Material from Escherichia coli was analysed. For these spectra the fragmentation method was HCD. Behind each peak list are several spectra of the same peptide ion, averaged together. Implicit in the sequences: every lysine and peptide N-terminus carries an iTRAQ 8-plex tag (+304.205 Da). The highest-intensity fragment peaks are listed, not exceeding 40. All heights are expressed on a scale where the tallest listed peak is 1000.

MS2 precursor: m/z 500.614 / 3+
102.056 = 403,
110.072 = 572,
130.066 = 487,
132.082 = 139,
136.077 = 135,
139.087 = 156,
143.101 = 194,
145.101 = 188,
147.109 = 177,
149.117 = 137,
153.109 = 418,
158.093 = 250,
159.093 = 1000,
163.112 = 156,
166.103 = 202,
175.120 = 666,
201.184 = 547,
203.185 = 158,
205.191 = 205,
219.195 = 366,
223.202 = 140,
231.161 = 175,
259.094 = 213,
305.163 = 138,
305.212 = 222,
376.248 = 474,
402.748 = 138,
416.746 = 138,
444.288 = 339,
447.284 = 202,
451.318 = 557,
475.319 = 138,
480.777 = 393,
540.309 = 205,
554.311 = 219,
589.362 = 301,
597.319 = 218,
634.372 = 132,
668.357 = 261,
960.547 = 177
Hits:
- RLEEAGFAFR [99%]
Elemental formula: C61[13C]7H106N19[15N]O18 | Species: Escherichia coli | Residues whose order the peaks leave open: L2-E4, A8-F9
Peak identities:
- y(1), 175.120
- y(5), 597.319
- y(6), 668.357
- b(1)++, 231.161
- b(4)++, 416.746
- b(6), 960.547
- b(6)++, 480.777
- b(7)++, 554.311
- y(1)-NH3, 158.093
- y(2)-NH3, 305.163
- immonium E, 102.056
- intact tag, 305.212